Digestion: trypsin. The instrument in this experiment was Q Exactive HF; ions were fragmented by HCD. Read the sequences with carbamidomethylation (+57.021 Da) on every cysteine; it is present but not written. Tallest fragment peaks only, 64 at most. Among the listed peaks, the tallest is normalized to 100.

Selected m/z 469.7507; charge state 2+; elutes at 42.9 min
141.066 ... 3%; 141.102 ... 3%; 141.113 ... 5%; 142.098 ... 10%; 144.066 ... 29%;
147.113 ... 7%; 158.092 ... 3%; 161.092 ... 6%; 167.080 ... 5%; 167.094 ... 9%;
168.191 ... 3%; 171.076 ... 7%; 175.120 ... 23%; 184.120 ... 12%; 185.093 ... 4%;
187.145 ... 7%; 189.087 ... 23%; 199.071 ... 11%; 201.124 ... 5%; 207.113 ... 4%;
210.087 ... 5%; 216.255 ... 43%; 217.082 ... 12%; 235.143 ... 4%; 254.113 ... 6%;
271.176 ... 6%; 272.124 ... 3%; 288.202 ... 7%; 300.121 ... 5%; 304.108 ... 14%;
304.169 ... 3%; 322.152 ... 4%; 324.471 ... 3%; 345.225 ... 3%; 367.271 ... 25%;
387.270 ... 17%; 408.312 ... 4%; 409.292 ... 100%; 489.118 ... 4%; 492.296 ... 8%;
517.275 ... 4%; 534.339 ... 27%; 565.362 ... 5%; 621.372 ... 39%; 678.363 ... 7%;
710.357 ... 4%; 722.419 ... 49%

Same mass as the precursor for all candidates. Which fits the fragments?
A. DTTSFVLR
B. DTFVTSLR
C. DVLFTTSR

Option A. Counting the matched b and y ions gives 7 for A, 4 for B and 1 for C.

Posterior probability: 99%
Fragment assignments:
158.092,y1-NH3+
175.120,y1+
189.087,a2+
199.071,b2-H2O+
217.082,b2+
271.176,y2-NH3+
288.202,y2+
300.121,b3-H2O+
387.270,y3+
534.339,y4+
621.372,y5+
722.419,y6+